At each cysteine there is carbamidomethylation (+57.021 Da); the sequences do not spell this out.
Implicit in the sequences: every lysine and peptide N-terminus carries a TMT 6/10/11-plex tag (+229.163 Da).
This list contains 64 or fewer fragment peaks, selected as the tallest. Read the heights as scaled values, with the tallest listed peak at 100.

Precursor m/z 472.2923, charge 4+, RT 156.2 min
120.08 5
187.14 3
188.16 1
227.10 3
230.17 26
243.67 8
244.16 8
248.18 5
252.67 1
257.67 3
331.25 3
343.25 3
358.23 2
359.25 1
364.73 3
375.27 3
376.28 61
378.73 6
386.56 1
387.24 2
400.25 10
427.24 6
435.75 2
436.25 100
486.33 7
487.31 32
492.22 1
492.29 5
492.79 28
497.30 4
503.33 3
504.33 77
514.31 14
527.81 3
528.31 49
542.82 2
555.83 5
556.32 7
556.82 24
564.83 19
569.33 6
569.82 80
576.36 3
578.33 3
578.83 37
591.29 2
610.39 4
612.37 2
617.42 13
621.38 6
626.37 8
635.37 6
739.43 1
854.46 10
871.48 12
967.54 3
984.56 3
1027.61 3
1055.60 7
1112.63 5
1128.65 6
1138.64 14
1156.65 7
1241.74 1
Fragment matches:
230.17  tag ion
244.16  y2-NH3^2
252.67  y2^2
257.67  b2^2
358.23  b1
359.25  y1-NH3
376.28  y1
378.73  b4^2
427.24  b5-H2O^2
436.25  b5^2
486.33  y2-H2O
487.31  y2-NH3
492.79  b6^2
497.30  b2-NH3
504.33  y2
528.31  b7^2
569.82  b8-H2O^2
578.83  b8^2
610.39  b3-NH3
617.42  y3
621.38  y9-H2O^2
626.37  b9-H2O^2
635.37  b9^2
739.43  b4-NH3
854.46  b5-NH3
871.48  b5
967.54  b6-NH3
984.56  b6
1027.61  a7
1055.60  b7
1128.65  a8
1138.64  b8-H2O
1156.65  b8
Leading candidate: QRLEDLATLIQK (very high, 99%)
Modifications: only the fixed ones; Elemental formula: C78[13C]8H150N20[15N]2O24; Precursor mass error: -0.1 ppm; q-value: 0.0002; Protein match: Unconventional myosin-Ib (MYO1B, O43795); Protein's organism: Homo sapiens; Precursor neutral mass: 1885.140 Da; Order not fixed by the main ion series: L3-E4

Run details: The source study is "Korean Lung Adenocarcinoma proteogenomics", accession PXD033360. The specimen is from Homo sapiens. Conditions of this sample: material: lung tissue; clinical group: never-smoker lung adenocarcinoma without EGFR or ALK alteration; extract: tryptic peptides, high-pH reversed-phase fraction, global proteome; fraction: 17. Cleaved with trypsin. Recorded with HCD fragmentation (instrument: Q Exactive).